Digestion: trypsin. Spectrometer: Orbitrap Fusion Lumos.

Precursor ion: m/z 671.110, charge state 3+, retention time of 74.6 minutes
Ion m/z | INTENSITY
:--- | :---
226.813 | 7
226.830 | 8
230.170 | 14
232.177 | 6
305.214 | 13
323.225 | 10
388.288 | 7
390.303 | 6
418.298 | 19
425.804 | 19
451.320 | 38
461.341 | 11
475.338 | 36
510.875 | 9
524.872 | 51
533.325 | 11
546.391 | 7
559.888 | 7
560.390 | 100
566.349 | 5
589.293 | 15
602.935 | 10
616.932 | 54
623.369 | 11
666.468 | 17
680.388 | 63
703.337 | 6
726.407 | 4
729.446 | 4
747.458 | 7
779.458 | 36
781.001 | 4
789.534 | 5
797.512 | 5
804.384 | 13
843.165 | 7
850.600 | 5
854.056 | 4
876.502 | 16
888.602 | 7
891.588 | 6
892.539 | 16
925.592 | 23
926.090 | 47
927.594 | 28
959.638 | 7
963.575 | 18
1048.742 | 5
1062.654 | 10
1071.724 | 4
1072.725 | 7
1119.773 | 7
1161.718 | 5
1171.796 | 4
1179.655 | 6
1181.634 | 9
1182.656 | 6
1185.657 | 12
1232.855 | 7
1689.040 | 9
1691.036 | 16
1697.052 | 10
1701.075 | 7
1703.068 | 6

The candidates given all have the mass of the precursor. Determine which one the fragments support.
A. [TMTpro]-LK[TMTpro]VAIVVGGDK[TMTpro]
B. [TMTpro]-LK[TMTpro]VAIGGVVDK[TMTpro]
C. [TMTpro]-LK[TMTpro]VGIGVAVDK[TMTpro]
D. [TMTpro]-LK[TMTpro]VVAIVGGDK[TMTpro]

D, peptide [TMTpro]-LK[TMTpro]VVAIVGGDK[TMTpro].

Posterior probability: 99%
Labelled peaks: 305.214 (cleaved tag); 390.303 (a1); 418.298 (b1); 425.804 (b2 2+); 451.320 (y1); 475.338 (b3 2+); 524.872 (b4 2+); 560.390 (b5 2+); 566.349 (y2); 616.932 (b6 2+); 623.369 (y3); 666.468 (b7 2+); 680.388 (y4); 779.458 (y5); 781.001 (b10 2+); 797.512 (y10 2+); 850.600 (b2); 892.539 (y6); 963.575 (y7); 1048.742 (b4); 1062.654 (y8); 1119.773 (b5); 1161.718 (y9); 1232.855 (b6)